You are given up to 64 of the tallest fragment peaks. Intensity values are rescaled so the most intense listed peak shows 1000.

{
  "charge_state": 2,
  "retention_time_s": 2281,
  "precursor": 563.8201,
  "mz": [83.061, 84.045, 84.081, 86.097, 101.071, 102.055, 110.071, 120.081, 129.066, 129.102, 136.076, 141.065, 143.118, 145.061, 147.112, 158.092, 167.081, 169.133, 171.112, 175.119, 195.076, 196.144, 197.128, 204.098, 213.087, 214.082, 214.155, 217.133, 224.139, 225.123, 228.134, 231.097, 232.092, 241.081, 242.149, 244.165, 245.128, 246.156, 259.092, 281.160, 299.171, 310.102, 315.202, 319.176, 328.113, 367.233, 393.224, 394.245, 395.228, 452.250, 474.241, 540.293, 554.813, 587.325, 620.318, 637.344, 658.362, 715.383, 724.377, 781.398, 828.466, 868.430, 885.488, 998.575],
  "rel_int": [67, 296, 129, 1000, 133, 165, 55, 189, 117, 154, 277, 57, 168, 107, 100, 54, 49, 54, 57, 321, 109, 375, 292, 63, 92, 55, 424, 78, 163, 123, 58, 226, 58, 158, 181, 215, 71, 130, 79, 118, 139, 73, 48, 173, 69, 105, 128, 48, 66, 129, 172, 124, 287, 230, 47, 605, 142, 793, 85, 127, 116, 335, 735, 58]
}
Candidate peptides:
1) QLGLGALNNAR - very high, 99%
Molecular formula: C47H83N17O15; Matched intensity: 55%; Protein match: Uncharacterized protein (PHATRDRAFT_54466, B7FYL4); Stretches of unproven order: none
Identified fragments:
y1: 175.119
y2: 246.156
y4: 474.241
y5: 587.325
y6: 658.362
y7: 715.383
y8: 828.466
y9: 885.488
y10: 998.575
b2: 242.149
b3: 299.171
y1-NH3: 158.092
b2-H2O: 224.139
b2-NH3: 225.123
b3-H2O: 281.160
b4-H2O: 394.245
b4-NH3: 395.228
b5-NH3: 452.250
a1: 101.071
a2: 214.155
precursor-H2O++: 554.813
int(GA): 129.066
int(LG-CO): 143.118
int(LG): 171.112
int(LN): 228.134
immonium Q-NH3: 84.045
immonium L/I: 86.097
Likely interfering peptide: EESGSPFFAR (2+, m/z 563.76): b2 259.092, y3 393.224, y4 540.293, y5 637.344, y6 724.377, y7 781.398, y8 868.430

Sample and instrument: Species sampled: Phaeodactylum tricornutum. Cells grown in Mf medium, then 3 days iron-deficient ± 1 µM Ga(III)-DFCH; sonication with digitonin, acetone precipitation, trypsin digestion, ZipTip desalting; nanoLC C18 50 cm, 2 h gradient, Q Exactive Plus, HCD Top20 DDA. Sample details: material: cells. enzyme=trypsin. The data come from Q Exactive Plus.